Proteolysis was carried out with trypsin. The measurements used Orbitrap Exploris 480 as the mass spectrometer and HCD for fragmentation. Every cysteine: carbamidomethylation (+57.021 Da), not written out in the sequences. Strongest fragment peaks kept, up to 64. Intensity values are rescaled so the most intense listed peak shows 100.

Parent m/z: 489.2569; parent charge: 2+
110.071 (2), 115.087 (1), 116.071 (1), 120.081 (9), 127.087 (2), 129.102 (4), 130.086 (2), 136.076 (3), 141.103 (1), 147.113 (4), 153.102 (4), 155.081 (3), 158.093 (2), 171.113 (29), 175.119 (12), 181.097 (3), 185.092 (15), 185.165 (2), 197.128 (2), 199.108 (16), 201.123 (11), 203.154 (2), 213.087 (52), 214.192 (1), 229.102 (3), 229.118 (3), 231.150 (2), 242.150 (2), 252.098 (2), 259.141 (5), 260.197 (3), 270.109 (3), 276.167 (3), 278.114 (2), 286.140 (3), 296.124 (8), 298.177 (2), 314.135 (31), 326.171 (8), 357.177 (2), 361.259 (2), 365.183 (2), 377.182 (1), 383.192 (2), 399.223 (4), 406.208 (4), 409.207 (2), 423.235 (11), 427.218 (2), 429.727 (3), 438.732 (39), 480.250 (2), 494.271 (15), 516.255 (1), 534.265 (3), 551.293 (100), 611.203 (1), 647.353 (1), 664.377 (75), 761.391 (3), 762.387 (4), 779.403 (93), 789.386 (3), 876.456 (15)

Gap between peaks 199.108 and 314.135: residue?
The spacing comes out at 115.027. That corresponds to aspartate (D), residue mass 115.027.

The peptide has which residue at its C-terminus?
Arginine, i.e. R.

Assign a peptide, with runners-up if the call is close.
- TPDLGAFTR (prob. 0.99)

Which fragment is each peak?
175.119 (y1), 276.167 (y2), 423.235 (y3), 494.271 (y4), 551.293 (y5), 664.377 (y6), 779.403 (y7), 876.456 (y8), 438.732 (y8++), 199.108 (b2), 314.135 (b3), 427.218 (b4), 158.093 (y1-NH3), 259.141 (y2-NH3), 406.208 (y3-NH3), 534.265 (y5-NH3), 647.353 (y6-NH3), 761.391 (y7-H2O), 429.727 (y8-H2O++), 181.097 (b2-H2O), 296.124 (b3-H2O), 409.207 (b4-H2O), 171.113 (a2), 286.140 (a3), 399.223 (a4), 480.250 (parent-H2O++), 185.092 (internal PD-CO), 201.123 (internal DL-CO), 213.087 (internal PD), 229.118 (internal DL), 242.150 (internal LGA), 326.171 (internal PDL), 357.177 (internal DLGA), 377.182 (internal GAFT), 383.192 (internal PDLG), 120.081 (Imm-F)

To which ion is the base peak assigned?
The identity of the m/z 551.293 peak is y5: the last 5 residues (GAFTR), charge 1+.

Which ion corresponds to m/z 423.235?
The annotation at m/z 423.235 is y3, which stands for the last 3 residues (FTR), charge 1+.

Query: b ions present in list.
b2, b3 and b4.